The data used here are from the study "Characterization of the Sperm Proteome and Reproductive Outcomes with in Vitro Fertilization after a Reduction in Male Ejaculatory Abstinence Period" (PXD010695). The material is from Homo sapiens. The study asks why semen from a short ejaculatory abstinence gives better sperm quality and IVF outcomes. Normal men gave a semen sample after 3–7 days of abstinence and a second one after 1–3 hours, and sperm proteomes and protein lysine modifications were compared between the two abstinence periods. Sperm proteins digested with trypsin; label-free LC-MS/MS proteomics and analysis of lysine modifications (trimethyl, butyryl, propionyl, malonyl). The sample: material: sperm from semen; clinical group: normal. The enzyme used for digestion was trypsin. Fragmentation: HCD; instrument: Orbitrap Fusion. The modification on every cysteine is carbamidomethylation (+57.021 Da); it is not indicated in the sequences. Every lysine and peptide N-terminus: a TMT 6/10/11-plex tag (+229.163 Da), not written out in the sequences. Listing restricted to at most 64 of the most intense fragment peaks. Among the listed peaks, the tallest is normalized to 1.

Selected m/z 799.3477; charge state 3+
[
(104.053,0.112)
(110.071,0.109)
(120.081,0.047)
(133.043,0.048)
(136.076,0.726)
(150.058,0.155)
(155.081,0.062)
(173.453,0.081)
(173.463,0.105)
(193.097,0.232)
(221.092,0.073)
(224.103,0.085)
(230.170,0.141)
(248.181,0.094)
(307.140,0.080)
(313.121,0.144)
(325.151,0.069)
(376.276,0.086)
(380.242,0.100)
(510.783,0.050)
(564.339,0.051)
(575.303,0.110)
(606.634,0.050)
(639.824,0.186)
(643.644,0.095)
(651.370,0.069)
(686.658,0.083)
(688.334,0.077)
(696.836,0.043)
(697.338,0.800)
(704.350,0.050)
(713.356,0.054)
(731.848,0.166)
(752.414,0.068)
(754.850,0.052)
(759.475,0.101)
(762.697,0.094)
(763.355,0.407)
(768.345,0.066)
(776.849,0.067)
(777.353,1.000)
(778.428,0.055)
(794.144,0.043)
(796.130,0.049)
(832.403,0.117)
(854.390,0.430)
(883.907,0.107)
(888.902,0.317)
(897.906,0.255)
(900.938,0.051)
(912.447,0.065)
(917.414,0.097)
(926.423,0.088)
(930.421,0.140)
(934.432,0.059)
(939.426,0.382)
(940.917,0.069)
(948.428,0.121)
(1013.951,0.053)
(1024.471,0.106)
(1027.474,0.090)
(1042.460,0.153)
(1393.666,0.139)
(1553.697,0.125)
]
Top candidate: GKDTCEEDCPGSTMGYM
Match probability: 99%
Lower-ranked matches: none
Formula: C91[13C]8H156N22[15N]2O36S4 | Theoretical neutral mass: 2395.0206 Da | Mass error: +0.3 ppm | Bonds covered: 12 of 16 | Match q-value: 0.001 | Protein: A-kinase anchor protein 4 (AKAP4, Q5JQC9) | Location: 562-578 | Species: Homo sapiens | Precursor neutral mass: 2395.021 Da | Order not shown by the fragments: G1-D3, T4-C5, P10-G11
Marked peaks: 104.05 immonium M, 133.04 immonium C(cam), 136.08 immonium Y, 150.06 y1, 155.08 internal PG, 193.10 internal GY-CO, 221.09 internal GY, 230.17 whole tag, 313.12 y2, 380.24 b3++, 510.78 b5++, 575.30 b6++, 639.82 b7++, 688.33 b8-H2O++, 697.34 b8++, 759.48 b3, 768.35 b9-H2O++, 777.35 b9++, 854.39 b11++, 888.90 b12-H2O++, 897.91 b12++, 939.43 b13-H2O++, 948.43 b13++, 1013.95 b14++, 1042.46 b15++, 1393.67 b8, 1553.70 b9